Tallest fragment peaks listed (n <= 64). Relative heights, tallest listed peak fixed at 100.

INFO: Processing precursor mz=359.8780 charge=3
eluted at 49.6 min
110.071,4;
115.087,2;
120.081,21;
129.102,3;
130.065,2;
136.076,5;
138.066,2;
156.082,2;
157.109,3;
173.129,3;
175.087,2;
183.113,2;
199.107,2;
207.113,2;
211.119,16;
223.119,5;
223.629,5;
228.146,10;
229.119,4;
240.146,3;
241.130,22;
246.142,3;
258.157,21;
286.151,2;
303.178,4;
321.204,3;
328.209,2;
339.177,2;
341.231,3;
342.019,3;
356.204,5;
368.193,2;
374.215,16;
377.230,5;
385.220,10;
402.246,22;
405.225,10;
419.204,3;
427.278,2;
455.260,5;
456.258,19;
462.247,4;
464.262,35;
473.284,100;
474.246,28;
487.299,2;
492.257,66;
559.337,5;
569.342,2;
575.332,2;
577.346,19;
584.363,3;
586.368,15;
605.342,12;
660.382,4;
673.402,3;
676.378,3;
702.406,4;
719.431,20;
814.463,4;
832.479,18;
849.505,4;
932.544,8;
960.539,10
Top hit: TRFSLARQV, 99%
Modifications: none | Formula: C47H80N16O13 | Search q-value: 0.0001 | Protein match: Transferrin receptor protein 1 (TFRC, P02786) | Position in protein: 21-29 | Taxon: Homo sapiens | Measured neutral mass: 1076.612 Da | Residues whose order the peaks leave open: T1-R2
Marked peaks:
120.08	immonium F
228.15	AR internal
229.12	y2-NH3
240.15	b2-H2O
241.13	b2-NH3
258.16	b2
303.18	b5++
341.23	LAR internal
356.20	ARQ internal
377.23	a3
385.22	y3-NH3
402.25	y3
405.23	b3
456.26	y4-NH3
464.26	a4
473.28	y4
474.25	b4-H2O
492.26	b4
569.34	y5-NH3
577.35	a5
586.37	y5
605.34	b5
673.40	y6
676.38	b6
814.46	b7-H2O
832.48	b7
932.54	a8
960.54	b8

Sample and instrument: Source organism: Homo sapiens. Sample conditions: material: primary tumor tissue (colon); clinical group: colorectal adenocarcinoma; extract: HLA class I peptides (W6/32 immunoprecipitation). Digestion protocol: none (no protease). Instrument of acquisition: Orbitrap Ascend.